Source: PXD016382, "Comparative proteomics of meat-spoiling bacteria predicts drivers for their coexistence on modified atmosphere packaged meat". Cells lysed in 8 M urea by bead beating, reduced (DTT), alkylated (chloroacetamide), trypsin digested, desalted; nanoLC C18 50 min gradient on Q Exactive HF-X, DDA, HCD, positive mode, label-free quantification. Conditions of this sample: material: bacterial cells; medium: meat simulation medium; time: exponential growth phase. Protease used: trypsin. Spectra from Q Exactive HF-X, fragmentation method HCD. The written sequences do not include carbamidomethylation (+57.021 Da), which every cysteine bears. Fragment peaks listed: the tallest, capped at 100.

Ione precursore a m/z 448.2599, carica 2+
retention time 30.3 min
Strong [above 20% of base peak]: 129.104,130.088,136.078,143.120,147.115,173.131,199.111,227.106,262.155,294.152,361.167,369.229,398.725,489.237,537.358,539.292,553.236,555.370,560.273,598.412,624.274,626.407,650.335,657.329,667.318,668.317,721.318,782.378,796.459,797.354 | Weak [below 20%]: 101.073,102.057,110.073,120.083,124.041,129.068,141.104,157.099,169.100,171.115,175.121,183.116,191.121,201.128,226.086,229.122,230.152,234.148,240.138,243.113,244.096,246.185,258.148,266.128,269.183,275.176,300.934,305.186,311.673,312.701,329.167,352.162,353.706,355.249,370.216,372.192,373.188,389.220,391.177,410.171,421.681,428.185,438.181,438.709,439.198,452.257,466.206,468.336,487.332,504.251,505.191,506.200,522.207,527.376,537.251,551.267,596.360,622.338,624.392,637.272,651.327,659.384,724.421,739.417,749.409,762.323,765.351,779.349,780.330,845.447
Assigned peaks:
y1 +K 147.115
y2 +V 246.185
y4 +QL 487.332
y5 +H 624.392
y5^2 312.701
y6 +D 739.417
y6^2 370.216
y7^2 +G 398.725
b2 +VG 157.099
b5 +DHQ 537.251
b6 +L 650.335
b7 +V 749.409
y1-17 130.088
b4-18 391.177
a2 129.104
a6 622.338
internal-GDHQ 438.181
imm. Q 101.073
imm. H 110.073
Rank 1: VGDHQLVK
Certainty: very strong, 99%
Intensity explained: 23%
Peptide ends: one end was not made by the enzyme